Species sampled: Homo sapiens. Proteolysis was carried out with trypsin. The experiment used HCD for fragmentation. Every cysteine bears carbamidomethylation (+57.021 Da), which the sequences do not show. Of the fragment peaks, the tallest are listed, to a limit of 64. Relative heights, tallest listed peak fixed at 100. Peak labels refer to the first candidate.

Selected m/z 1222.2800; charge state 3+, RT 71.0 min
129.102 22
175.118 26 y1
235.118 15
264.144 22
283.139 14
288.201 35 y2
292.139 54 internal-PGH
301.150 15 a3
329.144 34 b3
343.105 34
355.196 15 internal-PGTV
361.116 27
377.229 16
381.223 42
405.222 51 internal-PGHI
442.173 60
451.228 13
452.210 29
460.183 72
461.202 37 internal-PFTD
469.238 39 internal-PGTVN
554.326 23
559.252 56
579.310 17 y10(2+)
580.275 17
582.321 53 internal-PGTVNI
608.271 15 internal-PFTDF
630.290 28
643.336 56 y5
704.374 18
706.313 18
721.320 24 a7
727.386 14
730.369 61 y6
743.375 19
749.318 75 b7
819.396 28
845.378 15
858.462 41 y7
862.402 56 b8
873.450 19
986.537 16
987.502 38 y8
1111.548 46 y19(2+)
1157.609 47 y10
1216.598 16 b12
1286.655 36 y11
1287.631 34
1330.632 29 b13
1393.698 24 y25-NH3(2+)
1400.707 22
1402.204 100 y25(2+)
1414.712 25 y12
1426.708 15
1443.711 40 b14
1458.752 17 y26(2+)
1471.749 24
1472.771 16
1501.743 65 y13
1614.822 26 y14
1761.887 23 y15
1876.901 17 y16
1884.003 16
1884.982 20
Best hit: (carb)-DGIEPGHIPGTVNIPFTDFLSQEGLEKSPEEIR
Match probability: 0.99
Modifications: carbamylation on the N-terminus
Chemical formula: C162H250N42O55
Theoretical neutral mass: 3663.8057 Da
Precursor mass error: +3.4 ppm
Share of listed intensity explained: 62%
Bonds covered: 19 of 32
Residues whose order the peaks leave open: D1-I3, E4-H7, P9-V12, P15-T17, G24-L25, P29-E31